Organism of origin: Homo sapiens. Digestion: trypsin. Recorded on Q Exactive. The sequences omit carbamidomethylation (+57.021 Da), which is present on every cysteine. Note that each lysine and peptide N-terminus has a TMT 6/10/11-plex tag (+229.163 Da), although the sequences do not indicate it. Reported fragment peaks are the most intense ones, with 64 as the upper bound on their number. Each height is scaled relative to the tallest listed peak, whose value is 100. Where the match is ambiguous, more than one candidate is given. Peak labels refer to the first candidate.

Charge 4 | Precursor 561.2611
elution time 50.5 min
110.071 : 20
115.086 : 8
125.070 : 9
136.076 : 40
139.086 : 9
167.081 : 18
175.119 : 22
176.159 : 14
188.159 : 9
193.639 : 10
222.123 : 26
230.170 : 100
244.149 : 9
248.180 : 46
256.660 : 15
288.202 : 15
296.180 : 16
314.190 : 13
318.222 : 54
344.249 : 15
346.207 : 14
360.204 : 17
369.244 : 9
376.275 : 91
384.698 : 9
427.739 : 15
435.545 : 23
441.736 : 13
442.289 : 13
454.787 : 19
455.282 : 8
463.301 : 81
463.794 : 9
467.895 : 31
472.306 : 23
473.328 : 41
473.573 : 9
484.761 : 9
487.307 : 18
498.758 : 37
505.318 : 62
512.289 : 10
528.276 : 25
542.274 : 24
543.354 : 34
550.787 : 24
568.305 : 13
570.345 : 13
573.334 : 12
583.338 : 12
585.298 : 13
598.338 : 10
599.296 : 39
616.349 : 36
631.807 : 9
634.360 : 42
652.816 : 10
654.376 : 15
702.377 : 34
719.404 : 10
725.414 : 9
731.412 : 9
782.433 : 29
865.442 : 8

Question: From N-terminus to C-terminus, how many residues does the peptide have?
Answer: 14 residues long.

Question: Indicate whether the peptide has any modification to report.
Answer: Yes, this peptide has oxidation on M9 and phosphorylation on S10.

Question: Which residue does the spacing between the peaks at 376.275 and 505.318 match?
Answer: Spacing 129.043 -> glutamate (E), residue mass 129.043.

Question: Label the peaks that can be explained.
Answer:
  376.275 y1+
  505.318 y2+
  634.360 y3+
  731.412 y4+
  193.639 b1++
  719.404 b4+
  360.204 b4++
  441.736 b5++
  498.758 b6++
  542.274 b7++
  599.296 b8++
  487.307 y2-H2O+
  616.349 y3-H2O+
  573.334 b3-NH3+
  702.377 b4-NH3+
  865.442 b5-NH3+
  136.076 immonium Y
  230.170 cleaved tag

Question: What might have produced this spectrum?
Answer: {"RFGEYNSNM(+15.99)S(+79.97)PEEK": 0.99}

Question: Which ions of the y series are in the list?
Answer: y1, y2, y3 and y4.